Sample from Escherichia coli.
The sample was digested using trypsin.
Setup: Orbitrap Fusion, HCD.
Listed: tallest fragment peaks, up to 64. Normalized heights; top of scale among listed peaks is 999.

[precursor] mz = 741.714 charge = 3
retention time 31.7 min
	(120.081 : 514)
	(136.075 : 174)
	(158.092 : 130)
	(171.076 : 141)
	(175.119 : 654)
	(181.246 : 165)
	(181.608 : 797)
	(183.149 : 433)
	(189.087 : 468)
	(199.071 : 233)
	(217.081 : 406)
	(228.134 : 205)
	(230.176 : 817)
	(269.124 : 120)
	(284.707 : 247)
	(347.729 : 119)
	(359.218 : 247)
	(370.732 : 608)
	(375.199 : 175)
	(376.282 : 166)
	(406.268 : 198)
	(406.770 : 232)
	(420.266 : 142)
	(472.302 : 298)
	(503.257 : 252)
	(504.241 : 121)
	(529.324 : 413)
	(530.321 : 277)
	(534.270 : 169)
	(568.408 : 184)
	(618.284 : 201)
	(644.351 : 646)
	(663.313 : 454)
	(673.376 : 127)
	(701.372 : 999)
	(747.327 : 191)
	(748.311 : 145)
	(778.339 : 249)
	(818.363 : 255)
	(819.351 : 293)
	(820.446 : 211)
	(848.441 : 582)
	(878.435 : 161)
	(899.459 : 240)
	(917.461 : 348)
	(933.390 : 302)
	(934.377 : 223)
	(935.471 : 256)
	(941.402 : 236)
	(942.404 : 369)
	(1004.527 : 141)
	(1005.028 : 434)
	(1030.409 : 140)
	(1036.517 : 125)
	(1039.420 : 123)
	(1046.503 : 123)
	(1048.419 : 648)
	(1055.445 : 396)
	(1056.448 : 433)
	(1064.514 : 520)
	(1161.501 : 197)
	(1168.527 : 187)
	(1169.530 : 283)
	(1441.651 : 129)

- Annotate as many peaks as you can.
  y1	175.119
y4	534.270
y5	663.313
y6	778.339
y7	941.402
y8	1055.445
y9	1168.527
b2	217.081
y1-NH3	158.092
b2-H2O	199.071
a2	189.087
imm(Y)	136.075
y8 isotope	1056.448

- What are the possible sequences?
  SEPIK[TMT6plex]GDVLNYDEVMER
Assignment confidence: confident
Competing matches: none

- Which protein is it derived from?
  Formate acetyltransferase 1 (pflB, P09373), residues 463 to 479.

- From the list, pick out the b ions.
  b2.

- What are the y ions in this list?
  y1, y4, y5, y6, y7, y8 and y9.

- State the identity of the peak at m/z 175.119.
  m/z 175.119 represents y1, namely the last residue (R), charge 1+.